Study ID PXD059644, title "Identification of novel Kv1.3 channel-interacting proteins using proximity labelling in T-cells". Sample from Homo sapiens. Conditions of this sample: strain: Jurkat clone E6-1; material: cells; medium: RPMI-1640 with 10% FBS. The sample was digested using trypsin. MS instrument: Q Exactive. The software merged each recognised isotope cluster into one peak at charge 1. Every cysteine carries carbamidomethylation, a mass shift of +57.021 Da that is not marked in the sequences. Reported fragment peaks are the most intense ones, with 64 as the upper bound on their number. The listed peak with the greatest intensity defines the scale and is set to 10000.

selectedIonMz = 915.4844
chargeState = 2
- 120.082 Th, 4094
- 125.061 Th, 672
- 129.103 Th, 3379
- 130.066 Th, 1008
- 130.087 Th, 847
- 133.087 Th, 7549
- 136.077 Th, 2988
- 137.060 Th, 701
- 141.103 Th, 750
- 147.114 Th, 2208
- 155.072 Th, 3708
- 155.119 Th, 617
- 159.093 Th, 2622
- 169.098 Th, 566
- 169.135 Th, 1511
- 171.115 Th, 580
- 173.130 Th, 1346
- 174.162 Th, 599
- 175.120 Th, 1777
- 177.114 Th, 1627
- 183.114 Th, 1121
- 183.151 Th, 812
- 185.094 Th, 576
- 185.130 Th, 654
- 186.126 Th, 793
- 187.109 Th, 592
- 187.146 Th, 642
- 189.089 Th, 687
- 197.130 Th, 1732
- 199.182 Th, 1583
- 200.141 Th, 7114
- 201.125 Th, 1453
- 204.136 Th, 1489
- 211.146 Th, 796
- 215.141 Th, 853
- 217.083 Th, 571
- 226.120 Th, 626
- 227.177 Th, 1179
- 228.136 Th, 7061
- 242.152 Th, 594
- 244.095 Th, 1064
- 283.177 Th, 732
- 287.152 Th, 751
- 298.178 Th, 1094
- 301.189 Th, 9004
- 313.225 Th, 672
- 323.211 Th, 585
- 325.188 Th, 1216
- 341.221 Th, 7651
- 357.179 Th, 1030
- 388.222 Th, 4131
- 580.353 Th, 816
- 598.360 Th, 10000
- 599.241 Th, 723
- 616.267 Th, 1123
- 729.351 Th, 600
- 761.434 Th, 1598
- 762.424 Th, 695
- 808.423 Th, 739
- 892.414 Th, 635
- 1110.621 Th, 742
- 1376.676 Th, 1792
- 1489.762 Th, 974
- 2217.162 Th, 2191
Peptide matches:
* NLLLSGDNELYPLSPGK, 99%
Modified residues: none
Formula: C82H132N20O27
Precursor error: -1.5 ppm
Stretches of unproven order: N1-L2, S5-G6, D7-L13
Fragment ions: 147.114 = y1, 204.136 = y2, 301.189 = y3, 388.222 = y4, 1376.676 = y13, 1489.762 = y14, 228.136 = b2, 341.221 = b3, 598.360 = b6, 129.103 = y1-H2O, 130.087 = y1-NH3, 186.126 = y2-H2O, 187.109 = y2-NH3, 283.177 = y3-H2O, 323.211 = b3-H2O, 580.353 = b6-H2O, 200.141 = a2, 313.225 = a3, 173.130 = internal-LS-CO, 183.114 = internal-LS-H2O, 183.151 = internal-PL-CO, 185.094 = internal-SP, 199.182 = internal-LL-CO, 201.125 = internal-LS, 211.146 = internal-PL, 227.177 = internal-LL, 244.095 = internal-NE, 298.178 = internal-PLS, 357.179 = internal-NEL, 136.077 = immonium Y